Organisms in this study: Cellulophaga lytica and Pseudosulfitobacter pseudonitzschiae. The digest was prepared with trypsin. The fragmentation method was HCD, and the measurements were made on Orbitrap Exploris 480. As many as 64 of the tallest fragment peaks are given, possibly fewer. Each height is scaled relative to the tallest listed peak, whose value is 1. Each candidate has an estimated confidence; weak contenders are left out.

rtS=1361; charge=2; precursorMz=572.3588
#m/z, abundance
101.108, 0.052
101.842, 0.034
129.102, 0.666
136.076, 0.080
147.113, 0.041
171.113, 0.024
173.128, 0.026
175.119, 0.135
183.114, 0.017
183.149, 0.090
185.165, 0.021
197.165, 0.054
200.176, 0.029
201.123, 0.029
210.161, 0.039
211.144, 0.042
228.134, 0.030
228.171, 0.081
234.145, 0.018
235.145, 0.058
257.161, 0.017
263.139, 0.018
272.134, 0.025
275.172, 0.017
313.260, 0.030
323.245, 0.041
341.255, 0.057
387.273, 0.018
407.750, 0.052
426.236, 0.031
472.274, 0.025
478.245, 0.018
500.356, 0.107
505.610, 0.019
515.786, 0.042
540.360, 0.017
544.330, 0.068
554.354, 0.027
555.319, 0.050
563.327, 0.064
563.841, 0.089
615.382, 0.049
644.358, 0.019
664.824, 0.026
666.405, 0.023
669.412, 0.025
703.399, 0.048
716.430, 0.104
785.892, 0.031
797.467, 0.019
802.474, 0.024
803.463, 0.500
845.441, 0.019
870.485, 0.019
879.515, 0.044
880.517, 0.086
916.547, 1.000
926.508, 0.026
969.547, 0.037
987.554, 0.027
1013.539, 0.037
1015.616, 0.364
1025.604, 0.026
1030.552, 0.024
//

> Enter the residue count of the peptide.
It contains 10 residues.

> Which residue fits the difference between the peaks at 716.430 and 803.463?
Taking the difference yields 87.033, in agreement with serine (S), residue mass 87.032.

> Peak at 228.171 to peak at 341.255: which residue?
Here the gap is 113.084, a match for leucine or isoleucine (L/I) with its residue mass of 113.084.

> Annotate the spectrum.
y(1) (175.119), y(3) (387.273), y(4) (500.356), y(5) (615.382), y(6) (716.430), y(7) (803.463), y(8) (916.547), y(9) (1015.616), b(2) (228.171), b(3) (341.255), b(6) (644.358), y(2)-NH3 (257.161), b(2)-H2O (210.161), b(2)-NH3 (211.144), b(3)-H2O (323.245), a(1) (101.108), a(2) (200.176), a(3) (313.260), precursor-NH3^2 (563.841), int(IS-CO) (173.128), int(IS-H2O) (183.114), int(IS) (201.123)

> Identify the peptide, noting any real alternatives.
KVISTDLIVR, 99%